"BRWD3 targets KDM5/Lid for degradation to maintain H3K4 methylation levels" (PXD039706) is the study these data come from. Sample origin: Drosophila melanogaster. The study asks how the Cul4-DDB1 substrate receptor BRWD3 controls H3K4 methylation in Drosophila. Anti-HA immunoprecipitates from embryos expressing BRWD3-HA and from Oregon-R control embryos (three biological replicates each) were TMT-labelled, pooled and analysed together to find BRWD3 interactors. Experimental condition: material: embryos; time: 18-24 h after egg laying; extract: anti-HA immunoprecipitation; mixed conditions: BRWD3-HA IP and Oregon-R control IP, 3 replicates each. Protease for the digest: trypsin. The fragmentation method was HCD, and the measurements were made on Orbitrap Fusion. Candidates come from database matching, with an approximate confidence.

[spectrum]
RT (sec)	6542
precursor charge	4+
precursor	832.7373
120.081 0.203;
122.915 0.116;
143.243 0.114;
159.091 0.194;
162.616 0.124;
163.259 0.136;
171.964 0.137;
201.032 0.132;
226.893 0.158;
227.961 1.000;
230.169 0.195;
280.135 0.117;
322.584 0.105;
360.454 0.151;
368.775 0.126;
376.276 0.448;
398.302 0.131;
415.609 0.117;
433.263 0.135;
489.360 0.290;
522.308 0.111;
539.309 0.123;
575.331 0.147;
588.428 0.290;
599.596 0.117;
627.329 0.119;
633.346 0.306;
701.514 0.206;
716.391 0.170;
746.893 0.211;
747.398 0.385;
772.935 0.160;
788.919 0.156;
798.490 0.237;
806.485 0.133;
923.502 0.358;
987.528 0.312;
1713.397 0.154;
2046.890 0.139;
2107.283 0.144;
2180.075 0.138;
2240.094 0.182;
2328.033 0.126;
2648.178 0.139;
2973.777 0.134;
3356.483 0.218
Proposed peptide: [TMT6plex]-GDLIAVPVGNHEITAEQLAENILLVIK[TMT6plex] (very likely)
Modifications: a TMT 6/10/11-plex tag on the N-terminus and a TMT 6/10/11-plex tag on K27; Elemental formula: C145[13C]8H257N35[15N]2O44; Monoisotopic mass: 3326.9219 Da; Precursor mass error: -0.5 ppm; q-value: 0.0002
Peak labels:
230.169: cleaved tag
376.276: y(1)
489.360: y(2)
588.428: y(3)
701.514: y(4)
716.391: b(12)++
772.935: b(13)++
798.490: b(6)
923.502: b(16)++
987.528: b(17)++